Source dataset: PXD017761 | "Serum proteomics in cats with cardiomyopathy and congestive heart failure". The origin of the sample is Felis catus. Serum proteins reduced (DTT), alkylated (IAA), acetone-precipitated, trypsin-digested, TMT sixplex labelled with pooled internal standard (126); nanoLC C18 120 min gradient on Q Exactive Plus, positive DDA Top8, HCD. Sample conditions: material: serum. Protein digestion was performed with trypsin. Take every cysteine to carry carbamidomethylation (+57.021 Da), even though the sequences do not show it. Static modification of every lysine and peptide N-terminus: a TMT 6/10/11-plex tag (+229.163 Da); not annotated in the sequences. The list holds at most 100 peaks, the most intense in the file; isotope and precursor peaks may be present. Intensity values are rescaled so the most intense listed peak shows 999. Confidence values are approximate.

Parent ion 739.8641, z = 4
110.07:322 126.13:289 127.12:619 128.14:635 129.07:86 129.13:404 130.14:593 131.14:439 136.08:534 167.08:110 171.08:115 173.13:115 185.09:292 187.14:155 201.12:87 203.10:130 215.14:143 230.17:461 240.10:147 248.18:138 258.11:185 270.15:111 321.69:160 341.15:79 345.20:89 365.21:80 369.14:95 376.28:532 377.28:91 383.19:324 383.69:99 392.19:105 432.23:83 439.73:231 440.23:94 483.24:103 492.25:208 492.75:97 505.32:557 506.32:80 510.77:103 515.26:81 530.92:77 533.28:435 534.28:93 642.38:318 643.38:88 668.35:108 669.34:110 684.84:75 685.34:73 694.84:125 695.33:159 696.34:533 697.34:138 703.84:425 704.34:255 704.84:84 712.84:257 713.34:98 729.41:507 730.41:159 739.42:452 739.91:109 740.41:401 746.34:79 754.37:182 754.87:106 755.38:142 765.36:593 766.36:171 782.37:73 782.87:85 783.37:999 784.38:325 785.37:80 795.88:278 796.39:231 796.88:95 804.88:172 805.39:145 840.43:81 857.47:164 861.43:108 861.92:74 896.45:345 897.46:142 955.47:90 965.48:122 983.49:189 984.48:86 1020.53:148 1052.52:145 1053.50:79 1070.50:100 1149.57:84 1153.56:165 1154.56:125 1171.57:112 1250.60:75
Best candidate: DSTYSLSSTLTM[+15.9949]SSTEYQSHEK
Confidence in the match: 90%
Other candidates: none found
Theoretical neutral mass: 2955.4061 Da | Precursor error: +7.2 ppm | Intensity explained: 70% | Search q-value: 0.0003 | Order not shown by the fragments: S8-T9, L10-M12, S14-T15
Annotation: 110.07 Imm-H | 126.13 reporter | 127.12 reporter | 128.14 reporter | 129.13 reporter | 130.14 reporter | 131.14 reporter | 136.08 Imm-Y | 173.13 internal SL-28 | 187.14 internal TL-28 | 201.12 internal SL | 215.14 internal TL | 230.17 tag ion | 321.69 y3(2+) | 345.20 b1 | 365.21 y4(2+) | 376.28 y1 | 377.28 y1 isotope | 432.23 b2 | 505.32 y2 | 506.32 y2 isotope | 510.77 y6(2+) | 515.26 b3-18 | 533.28 b3 | 534.28 b3 isotope | 642.38 y3 | 643.38 y3 isotope | 668.35 a4 | 669.34 y9(2+) | 696.34 b4 | 697.34 b4 isotope | 703.84 y10-18(2+) | 704.34 y10-18(2+) isotope | 712.84 y10(2+) | 713.34 y10(2+) isotope | 729.41 y4 | 730.41 y4 isotope | 754.37 y18(3+) | 755.38 a5 | 765.36 b5-18 | 766.36 b5-18 isotope | 783.37 b5 | 784.38 b5 isotope | 785.37 b5 2nd isotope | 840.43 y5-17 | 857.47 y5 | 896.45 b6 | 897.46 b6 isotope | 965.48 b7-18 | 983.49 b7 | 1020.53 y6 | 1052.52 b8-18 | 1149.57 y7 | 1153.56 b9-18 | 1154.56 b9-18 isotope | 1171.57 b9